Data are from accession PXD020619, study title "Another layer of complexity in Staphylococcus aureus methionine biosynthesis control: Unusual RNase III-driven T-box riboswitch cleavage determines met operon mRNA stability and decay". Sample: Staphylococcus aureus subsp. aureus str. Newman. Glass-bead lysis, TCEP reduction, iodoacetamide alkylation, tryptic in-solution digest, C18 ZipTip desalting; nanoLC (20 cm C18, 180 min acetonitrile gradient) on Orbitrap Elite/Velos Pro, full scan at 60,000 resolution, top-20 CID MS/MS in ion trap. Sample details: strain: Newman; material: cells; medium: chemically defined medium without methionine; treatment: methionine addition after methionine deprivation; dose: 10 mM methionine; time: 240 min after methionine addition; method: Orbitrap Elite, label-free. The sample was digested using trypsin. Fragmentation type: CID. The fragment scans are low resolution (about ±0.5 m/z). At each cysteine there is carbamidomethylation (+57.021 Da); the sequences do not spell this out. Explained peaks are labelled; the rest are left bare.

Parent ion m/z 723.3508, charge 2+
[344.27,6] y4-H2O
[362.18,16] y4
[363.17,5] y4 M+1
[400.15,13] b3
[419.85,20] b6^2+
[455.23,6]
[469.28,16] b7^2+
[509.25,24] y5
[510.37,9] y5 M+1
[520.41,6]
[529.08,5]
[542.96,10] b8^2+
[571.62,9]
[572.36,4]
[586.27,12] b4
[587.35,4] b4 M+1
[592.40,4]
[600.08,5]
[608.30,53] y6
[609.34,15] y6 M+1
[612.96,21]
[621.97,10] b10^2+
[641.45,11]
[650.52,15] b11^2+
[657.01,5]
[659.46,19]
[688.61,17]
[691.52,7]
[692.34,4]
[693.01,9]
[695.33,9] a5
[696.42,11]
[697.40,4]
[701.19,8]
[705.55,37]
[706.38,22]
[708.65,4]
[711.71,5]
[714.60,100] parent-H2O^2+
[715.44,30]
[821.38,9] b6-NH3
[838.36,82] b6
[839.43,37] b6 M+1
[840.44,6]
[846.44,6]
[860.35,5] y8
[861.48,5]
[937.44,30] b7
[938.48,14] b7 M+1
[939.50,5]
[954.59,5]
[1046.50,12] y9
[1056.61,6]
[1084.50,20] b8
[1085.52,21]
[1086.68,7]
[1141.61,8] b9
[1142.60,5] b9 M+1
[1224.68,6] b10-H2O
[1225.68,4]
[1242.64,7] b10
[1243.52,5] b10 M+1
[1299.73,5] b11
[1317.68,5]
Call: RNEWHDVFGTGK
Conf.: 0.99
Formula: C64H92N20O19
Theoretical neutral mass: 1444.6848 Da
Protein's organism: Staphylococcus aureus
Measured neutral mass: 1444.687 Da